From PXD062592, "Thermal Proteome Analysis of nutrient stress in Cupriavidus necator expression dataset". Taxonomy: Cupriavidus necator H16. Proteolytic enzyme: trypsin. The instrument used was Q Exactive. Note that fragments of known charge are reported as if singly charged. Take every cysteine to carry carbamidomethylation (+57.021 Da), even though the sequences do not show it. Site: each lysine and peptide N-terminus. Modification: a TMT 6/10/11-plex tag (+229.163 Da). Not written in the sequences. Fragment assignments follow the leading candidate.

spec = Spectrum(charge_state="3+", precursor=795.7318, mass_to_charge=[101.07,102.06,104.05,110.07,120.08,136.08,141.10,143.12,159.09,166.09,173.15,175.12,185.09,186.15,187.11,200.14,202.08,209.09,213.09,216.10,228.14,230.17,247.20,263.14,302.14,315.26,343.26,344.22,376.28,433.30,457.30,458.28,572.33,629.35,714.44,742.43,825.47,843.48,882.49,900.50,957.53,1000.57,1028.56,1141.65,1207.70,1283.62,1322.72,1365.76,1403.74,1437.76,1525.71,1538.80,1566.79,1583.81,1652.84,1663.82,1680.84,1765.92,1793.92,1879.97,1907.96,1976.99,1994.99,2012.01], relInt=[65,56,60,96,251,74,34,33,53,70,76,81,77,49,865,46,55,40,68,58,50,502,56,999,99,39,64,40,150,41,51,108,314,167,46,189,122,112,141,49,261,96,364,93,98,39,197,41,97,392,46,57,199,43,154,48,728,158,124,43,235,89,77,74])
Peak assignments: 166.09 is y1+ +F, 263.14 is y2+ +P, 344.22 is b2+ +GG, 457.30 is b3+ +L, 572.33 is b4+ +D, 1207.70 is b7+ +FMK, 1322.72 is b8+ +D, 1437.76 is b9+ +D, 1566.79 is b10+ +E, 1680.84 is b11+ +N, 1793.92 is b12+ +I, 1907.96 is b13+ +N, 1994.99 is b14+ +S, 1663.82 is b11-NH3+, 1976.99 is b14-H2O+, 1538.80 is a10+, 1652.84 is a11+, 1765.92 is a12+, 1879.97 is a13+, 200.14 is int NI-CO, 202.08 is int NS, 216.10 is int SQ, 228.14 is int NI, 101.07 is imm. Q, 102.06 is imm. E, 104.05 is imm. M, 120.08 is imm. F, 230.17 is cleaved tag
Possible sequences:
  GGLDFMKDDENINSQPF - 99%
Mods: only the fixed ones
Chemical formula: C99[13C]8H163N23[15N]2O34S
Theoretical neutral mass: 2384.1724 Da
Precursor error: +0.5 ppm
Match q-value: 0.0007
Measured neutral mass: 2384.174 Da
Specificity: one end was not made by the enzyme
Residues whose order the peaks leave open: G1-G2, F5-K7